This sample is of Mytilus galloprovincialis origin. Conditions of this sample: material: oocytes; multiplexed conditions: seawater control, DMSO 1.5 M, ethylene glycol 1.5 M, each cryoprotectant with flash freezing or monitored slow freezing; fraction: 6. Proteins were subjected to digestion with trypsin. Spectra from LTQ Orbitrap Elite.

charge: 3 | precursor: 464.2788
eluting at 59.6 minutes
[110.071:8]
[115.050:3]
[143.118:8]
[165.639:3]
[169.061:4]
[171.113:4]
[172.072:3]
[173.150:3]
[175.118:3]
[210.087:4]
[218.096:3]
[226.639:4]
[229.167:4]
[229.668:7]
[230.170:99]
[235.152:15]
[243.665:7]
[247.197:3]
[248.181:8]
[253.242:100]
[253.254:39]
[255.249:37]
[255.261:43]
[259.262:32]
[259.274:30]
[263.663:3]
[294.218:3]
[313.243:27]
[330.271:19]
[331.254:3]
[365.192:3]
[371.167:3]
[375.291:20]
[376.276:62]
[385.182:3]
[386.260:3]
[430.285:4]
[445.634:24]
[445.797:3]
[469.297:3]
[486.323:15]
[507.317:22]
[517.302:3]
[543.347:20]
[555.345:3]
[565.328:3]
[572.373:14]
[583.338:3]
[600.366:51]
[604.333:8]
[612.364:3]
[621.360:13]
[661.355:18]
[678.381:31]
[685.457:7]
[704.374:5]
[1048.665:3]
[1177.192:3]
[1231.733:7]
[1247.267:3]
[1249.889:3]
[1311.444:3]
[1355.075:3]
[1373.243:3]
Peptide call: K[TMT6plex]QGGLGNMK[TMT6plex]
Confidence: 60%
Next best: [TMT6plex]-KQGGLGNMK[TMT6plex] - 35%
The fragments leave the site open.
Source protein: thioredoxin-dependent peroxiredoxin (MGAL_10B024559, A0A8B6FK09)
Taxon: Mytilus galloprovincialis
Peak assignments, assuming the first: 230.170 = intact tag, 235.152 = b2-NH3^2, 243.665 = b2^2, 263.663 = b3-NH3^2, 330.271 = a1, 376.276 = y1, 469.297 = b2-NH3, 486.323 = b2, 507.317 = y2, 543.347 = b3, 572.373 = a4, 583.338 = b4-NH3, 600.366 = b4, 604.333 = y3-NH3, 621.360 = y3, 661.355 = y4-NH3, 678.381 = y4